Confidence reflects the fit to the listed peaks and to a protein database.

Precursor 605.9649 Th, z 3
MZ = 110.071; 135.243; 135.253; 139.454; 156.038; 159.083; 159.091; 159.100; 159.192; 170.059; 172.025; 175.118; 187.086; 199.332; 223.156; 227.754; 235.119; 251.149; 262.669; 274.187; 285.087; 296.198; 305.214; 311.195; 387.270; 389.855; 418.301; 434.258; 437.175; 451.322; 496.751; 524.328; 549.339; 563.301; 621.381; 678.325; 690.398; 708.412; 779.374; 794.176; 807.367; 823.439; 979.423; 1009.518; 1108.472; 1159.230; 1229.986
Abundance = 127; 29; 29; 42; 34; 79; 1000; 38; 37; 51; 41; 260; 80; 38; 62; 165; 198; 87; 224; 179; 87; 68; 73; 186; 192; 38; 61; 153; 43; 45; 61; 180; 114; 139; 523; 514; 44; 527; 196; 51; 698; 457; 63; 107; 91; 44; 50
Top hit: [+304.2071]-EEDEWDSPHIVR
Confidence: almost certain
Mods: a TMTpro tag on the N-terminus | Molecular formula: C73[13C]7H119N19[15N]2O27 | Mass error: -1.7 ppm | Share of listed intensity explained: 83% | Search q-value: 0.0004 | Source protein: Prolyl 4-hydroxylase subunit alpha-2 (P4HA2, O15460) | Species: Homo sapiens | Precursor neutral mass: 1814.873 Da
Marked peaks: [(175.118, "y1"), (274.187, "y2"), (387.270, "y3"), (524.328, "y4"), (262.669, "y4++"), (621.381, "y5"), (311.195, "y5++"), (708.412, "y6"), (823.439, "y7"), (1009.518, "y8"), (434.258, "b1"), (563.301, "b2"), (678.325, "b3"), (807.367, "b4"), (1108.472, "b6"), (690.398, "y6-H2O"), (496.751, "y8-NH3++"), (779.374, "a4"), (223.156, "internal HI-CO"), (235.119, "internal PH"), (251.149, "internal HI"), (437.175, "internal DSPH"), (110.071, "immonium H"), (159.091, "immonium W"), (305.214, "whole tag")]

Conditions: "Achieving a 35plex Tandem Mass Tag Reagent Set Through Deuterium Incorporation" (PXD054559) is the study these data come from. Source organism: Homo sapiens. Protein cleavage by trypsin. Fragmentation: HCD.